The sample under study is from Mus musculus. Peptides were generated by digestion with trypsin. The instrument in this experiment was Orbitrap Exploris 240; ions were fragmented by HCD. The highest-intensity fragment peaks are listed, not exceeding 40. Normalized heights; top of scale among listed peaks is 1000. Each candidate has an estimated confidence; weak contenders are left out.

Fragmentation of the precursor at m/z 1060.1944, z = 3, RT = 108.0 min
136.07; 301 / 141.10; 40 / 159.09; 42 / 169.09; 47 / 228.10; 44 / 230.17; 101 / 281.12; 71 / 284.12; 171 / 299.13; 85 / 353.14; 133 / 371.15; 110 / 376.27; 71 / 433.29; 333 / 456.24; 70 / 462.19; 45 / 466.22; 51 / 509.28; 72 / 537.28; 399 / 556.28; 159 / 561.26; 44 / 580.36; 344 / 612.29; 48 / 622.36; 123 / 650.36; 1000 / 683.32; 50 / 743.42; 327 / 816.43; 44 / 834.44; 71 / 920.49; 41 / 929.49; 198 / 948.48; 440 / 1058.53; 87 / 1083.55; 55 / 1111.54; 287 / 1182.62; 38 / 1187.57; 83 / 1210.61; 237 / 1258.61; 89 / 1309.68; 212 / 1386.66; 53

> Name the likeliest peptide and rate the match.
[TMT6plex]-SGYIPSNYVVPADSIQAEEWYFGK[TMT6plex] (high)

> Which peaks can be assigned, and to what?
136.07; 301 [imm(Y)] / 141.10; 40 [internal-PA-CO] / 159.09; 42 [imm(W)] / 169.09; 47 [internal-PA] / 228.10; 44 [?] / 230.17; 101 [tag ion] / 281.12; 71 [internal-PSN-H2O] / 284.12; 171 [internal-PAD] / 299.13; 85 [internal-PSN] / 353.14; 133 [?] / 371.15; 110 [internal-PADS] / 376.27; 71 [y1+] / 433.29; 333 [y2+] / 456.24; 70 [?] / 462.19; 45 [internal-PSNY] / 466.22; 51 [?] / 509.28; 72 [a3+] / 537.28; 399 [b3+] / 556.28; 159 [?] / 561.26; 44 [internal-PSNYV] / 580.36; 344 [y3+] / 612.29; 48 [internal-PADSIQ] / 622.36; 123 [a4+] / 650.36; 1000 [b4+] / 683.32; 50 [?] / 743.42; 327 [y4+] / 816.43; 44 [b6-H2O+] / 834.44; 71 [b6+] / 920.49; 41 [a7+] / 929.49; 198 [y5+] / 948.48; 440 [b7+] / 1058.53; 87 [y6+] / 1083.55; 55 [a8+] / 1111.54; 287 [b8+] / 1182.62; 38 [a9+] / 1187.57; 83 [y7+] / 1210.61; 237 [b9+] / 1258.61; 89 [y8+] / 1309.68; 212 [b10+] / 1386.66; 53 [y9+]

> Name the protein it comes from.
Tyrosine-protein kinase Yes (Yes1, Q04736), residues 137 to 160.

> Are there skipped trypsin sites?
Missed sites: 0.